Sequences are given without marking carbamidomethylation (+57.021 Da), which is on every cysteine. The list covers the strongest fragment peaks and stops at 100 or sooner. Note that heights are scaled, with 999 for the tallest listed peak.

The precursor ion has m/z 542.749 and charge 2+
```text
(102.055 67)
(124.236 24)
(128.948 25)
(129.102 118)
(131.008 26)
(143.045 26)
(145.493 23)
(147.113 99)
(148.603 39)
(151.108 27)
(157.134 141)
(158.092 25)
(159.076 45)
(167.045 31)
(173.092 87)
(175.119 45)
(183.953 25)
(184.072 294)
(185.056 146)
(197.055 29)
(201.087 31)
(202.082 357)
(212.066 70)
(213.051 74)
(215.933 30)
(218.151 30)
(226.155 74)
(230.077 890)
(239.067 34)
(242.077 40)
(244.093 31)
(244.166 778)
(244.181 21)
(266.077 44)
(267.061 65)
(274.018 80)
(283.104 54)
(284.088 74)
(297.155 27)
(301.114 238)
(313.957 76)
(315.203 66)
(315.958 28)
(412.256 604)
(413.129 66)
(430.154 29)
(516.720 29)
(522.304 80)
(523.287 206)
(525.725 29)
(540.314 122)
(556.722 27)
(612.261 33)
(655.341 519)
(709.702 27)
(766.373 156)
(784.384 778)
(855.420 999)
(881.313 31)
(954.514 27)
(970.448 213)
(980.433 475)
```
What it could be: {"NDAEDQPAPK": "99%"}
Formula: C44H69N13O19
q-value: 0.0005
Neutral mass: 1083.483 Da
Order not shown by the fragments: none
Peak assignments:
855.420: y8+
230.077: b2+
784.384: y7+
244.166: y2+
412.256: y4+
655.341: y6+
202.082: a2+
301.114: b3+
970.448: y9+
523.287: y5-NH3+
766.373: y7-H2O+
540.314: y5+
129.102: y1-H2O+
147.113: y1+
173.092: internal AE-CO
226.155: y2-H2O+
213.051: b2-NH3+
284.088: b3-NH3+
212.066: b2-H2O+
102.055: immonium E
315.203: y3+
413.129: b4-NH3+
283.104: b3-H2O+
201.087: internal AE
244.093: internal DQ
430.154: b4+
297.155: internal QPA

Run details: The sample was obtained from Nicotiana benthamiana. Sample conditions: material: leaf nuclear fractions and isolated Cajal bodies; extract: fluorescence-activated sorted nuclei and particles, crosslink reversed; method: label-free, Orbitrap Exploris 480, top20 HCD; pooled peak list. Proteins were digested with trypsin. The peak lists were processed by MaxQuant, which moves fragments of known charge to their 1+ m/z.